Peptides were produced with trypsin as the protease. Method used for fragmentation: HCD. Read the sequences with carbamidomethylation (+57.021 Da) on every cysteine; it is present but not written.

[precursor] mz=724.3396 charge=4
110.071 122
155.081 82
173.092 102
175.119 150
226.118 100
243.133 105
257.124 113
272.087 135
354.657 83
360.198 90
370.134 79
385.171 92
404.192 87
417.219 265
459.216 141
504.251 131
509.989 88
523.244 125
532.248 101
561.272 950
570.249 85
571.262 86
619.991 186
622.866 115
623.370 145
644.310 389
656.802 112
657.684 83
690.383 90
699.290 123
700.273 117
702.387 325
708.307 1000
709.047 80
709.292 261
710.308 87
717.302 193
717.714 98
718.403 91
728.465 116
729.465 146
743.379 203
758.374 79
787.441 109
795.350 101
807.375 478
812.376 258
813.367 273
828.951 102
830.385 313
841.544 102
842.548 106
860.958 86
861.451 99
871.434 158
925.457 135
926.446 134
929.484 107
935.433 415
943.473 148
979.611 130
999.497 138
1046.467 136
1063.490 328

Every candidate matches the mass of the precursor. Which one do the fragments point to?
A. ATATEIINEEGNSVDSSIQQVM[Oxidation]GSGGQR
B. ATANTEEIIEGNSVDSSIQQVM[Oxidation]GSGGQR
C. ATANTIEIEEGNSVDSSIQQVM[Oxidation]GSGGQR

Select B (ATANTEEIIEGNSVDSSIQQVM[Oxidation]GSGGQR).

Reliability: 99%
Explained peaks: {"y7": 708.307, "y6": 561.272, "y8": 807.375, "y9": 935.433, "y7-CH4SO": 644.310, "y10": 1063.490, "b8": 830.385, "b8-NH3": 813.367, "y4": 417.219, "b8-H2O": 812.376, "y8-CH4SO": 743.379, "b7": 717.302, "y9-CH4SO": 871.434, "y1": 175.119, "b9": 943.473, "b5": 459.216, "y10-CH4SO": 999.497, "y10-NH3": 1046.467, "b9-H2O": 925.457, "b9-NH3": 926.446, "y5": 504.251, "y10-H2O^2+": 523.244, "b7-H2O": 699.290, "b7-NH3": 700.273, "int QQ": 257.124, "int EI": 243.133, "b2": 173.092, "y10^2+": 532.248, "b3-H2O": 226.118, "y3": 360.198, "y8^2+": 404.192, "b6-H2O": 570.249, "y7^2+": 354.657, "b2-H2O": 155.081}